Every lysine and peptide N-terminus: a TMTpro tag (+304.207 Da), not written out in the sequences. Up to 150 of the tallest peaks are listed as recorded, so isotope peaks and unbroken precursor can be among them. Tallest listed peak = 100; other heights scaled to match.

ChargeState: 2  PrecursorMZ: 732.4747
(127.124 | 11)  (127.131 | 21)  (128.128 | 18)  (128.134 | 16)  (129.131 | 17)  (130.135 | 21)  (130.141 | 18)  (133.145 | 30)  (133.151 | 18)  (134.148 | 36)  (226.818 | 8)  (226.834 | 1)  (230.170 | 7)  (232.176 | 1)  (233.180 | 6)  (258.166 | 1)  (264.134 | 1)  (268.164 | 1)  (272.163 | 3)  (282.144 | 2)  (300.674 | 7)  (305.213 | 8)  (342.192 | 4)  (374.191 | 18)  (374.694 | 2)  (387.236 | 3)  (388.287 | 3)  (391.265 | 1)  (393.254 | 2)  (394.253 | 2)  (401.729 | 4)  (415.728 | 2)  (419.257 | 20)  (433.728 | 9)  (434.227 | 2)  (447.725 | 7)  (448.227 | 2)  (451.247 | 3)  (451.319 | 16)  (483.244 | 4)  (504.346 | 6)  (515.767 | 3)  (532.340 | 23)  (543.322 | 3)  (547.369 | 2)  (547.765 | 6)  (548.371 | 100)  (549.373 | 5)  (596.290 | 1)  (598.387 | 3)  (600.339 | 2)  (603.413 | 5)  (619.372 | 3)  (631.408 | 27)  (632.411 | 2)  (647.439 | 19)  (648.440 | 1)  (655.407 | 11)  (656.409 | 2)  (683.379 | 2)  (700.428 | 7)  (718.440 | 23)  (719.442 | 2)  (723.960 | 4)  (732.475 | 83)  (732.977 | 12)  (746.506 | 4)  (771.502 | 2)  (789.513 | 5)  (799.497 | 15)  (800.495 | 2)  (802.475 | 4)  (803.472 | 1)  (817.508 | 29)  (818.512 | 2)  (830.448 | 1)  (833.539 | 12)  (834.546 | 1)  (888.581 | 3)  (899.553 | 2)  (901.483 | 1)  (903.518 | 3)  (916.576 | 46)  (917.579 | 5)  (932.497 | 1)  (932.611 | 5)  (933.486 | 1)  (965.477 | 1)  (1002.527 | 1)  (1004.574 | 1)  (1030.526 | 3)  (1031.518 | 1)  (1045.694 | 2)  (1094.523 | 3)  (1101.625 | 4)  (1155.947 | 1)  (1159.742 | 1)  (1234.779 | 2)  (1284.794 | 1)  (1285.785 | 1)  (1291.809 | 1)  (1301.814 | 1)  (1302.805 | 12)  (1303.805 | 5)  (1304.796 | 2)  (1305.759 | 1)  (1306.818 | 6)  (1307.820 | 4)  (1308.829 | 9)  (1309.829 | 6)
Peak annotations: 127.12 tag reporter, 127.13 tag reporter, 128.13 tag reporter, 128.13 tag reporter, 129.13 tag reporter, 130.14 tag reporter, 130.14 tag reporter, 133.15 tag reporter, 133.15 tag reporter, 134.15 tag reporter, 305.21 intact tag, 391.27 a1, 419.26 b1, 451.32 y1, 504.35 a2, 532.34 b2, 548.37 y2, 549.37 y2 isotope, 603.41 a3, 631.41 b3, 632.41 b3 isotope, 647.44 y3, 648.44 y3 isotope, 700.43 b4-H2O, 718.44 b4, 719.44 b4 isotope, 723.96 precursor-NH3^2+, 732.48 precursor^2+, 732.98 precursor^2+ isotope, 746.51 y4, 789.51 a5, 799.50 b5-H2O, 800.50 b5-H2O isotope, 817.51 b5, 818.51 b5 isotope, 833.54 y5, 834.55 y5 isotope, 888.58 a6, 899.55 b6-NH3, 916.58 b6, 917.58 b6 isotope, 932.61 y6, 1045.69 y7
Peptide: NLVSVVPK 99%
Mods: only the fixed ones
Elemental formula: C55[13C]14H120N12[15N]4O17
Theoretical neutral mass: 1462.9368 Da
Precursor mass error: -1.4 ppm
Bonds covered: 7 of 7
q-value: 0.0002
From protein: Peptidase C39-like domain-containing protein (Bd1053, Q6MP16)
Species: Bdellovibrio bacteriovorus
Apparently also in the isolation window: THGM[+15.9949]FAEPTTFGFK [z=3] - 543.32 b2, 598.39 y2, 600.34 b3, 655.41 y3, 802.48 y4, 903.52 y5, 965.48 b6, 1004.57 y6, 1094.52 b7, 1101.63 y7

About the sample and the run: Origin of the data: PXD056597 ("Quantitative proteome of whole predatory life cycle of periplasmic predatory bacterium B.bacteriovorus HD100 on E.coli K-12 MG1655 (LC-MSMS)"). Species of origin: Bdellovibrio bacteriovorus HD100. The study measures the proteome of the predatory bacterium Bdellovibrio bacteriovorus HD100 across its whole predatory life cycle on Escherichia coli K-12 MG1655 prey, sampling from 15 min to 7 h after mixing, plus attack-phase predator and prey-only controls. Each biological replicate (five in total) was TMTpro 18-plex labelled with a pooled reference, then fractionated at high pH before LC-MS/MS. Recorded for this sample: strain: HD100 and K-12 MG1655; material: cell pellet; genotype: wild type; medium: Ca/HEPES buffer. Digestion protease: trypsin. Analysis was carried out on Orbitrap Fusion Lumos.